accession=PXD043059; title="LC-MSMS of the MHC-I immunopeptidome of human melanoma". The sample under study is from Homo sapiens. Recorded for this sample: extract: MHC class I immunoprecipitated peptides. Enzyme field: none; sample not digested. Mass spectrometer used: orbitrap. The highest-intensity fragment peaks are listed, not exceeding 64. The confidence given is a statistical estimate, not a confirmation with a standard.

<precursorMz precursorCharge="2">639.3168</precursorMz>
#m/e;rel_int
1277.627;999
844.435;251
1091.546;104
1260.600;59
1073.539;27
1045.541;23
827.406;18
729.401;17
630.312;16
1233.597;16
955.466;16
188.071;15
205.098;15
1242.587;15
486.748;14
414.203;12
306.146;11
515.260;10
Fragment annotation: {"205.098": "y1", "306.146": "y2", "414.203": "b7-NH3++", "486.748": "b8++", "630.312": "parent-H2O++", "729.401": "b6", "827.406": "b7-NH3", "844.435": "b7", "955.466": "b8-NH3", "1045.541": "a9", "1073.539": "b9", "1277.627": "parent"}
Plausible peptides:
* RLRSSEDQTW | 90%
Mods: none | Formula: C53H84N18O19 | Precursor mass error: +2.4 ppm | Bonds covered: 4 of 9 | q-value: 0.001 | Source protein: Zinc finger CCCH domain-containing protein 7B (ZC3H7B, Q9UGR2) | Taxon: Homo sapiens